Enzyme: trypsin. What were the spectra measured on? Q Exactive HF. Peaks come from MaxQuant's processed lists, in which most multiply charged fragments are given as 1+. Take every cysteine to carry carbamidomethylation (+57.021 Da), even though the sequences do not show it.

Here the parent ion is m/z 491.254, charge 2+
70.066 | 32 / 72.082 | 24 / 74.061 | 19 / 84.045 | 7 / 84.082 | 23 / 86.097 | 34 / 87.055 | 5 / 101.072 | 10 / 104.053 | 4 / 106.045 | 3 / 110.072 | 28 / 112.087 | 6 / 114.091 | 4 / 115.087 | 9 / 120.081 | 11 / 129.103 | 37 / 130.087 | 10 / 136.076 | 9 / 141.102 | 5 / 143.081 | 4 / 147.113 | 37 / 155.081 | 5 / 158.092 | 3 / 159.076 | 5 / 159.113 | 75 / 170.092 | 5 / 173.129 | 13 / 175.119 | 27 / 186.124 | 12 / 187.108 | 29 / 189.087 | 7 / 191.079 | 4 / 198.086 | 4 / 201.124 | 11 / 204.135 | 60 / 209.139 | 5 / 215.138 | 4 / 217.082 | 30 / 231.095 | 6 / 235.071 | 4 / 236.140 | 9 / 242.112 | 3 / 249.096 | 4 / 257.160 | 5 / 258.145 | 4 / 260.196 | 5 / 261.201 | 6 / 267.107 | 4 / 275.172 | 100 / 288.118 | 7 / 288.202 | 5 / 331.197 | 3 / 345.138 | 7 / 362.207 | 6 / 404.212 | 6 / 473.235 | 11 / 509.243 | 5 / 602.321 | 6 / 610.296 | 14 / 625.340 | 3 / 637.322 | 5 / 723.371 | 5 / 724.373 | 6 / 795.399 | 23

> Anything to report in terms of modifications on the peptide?
No modifications to list.

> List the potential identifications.
SVASFQNTK
Probability correct: 99%

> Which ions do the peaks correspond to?
m/z 147.113: y1
m/z 362.207: y3
m/z 637.322: y5
m/z 724.373: y6
m/z 795.399: y7
m/z 187.108: b2
m/z 258.145: b3
m/z 129.103: y1-H2O
m/z 130.087: y1-NH3
m/z 473.235: y4-NH3
m/z 159.113: a2
m/z 72.082: imm. V
m/z 74.061: imm. T
m/z 84.045: imm. Q-NH3
m/z 84.082: imm. K-NH3
m/z 87.055: imm. N
m/z 101.072: imm. Q
m/z 120.081: imm. F

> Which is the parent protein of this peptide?
Acyl-CoA dehydrogenase (mmgC12, A0ABY3Z5T8), residues 297 to 305.

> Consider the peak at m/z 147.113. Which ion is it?
Peak m/z 147.113 -> y1: the last residue (K), charge 1+.

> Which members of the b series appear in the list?
b2 and b3.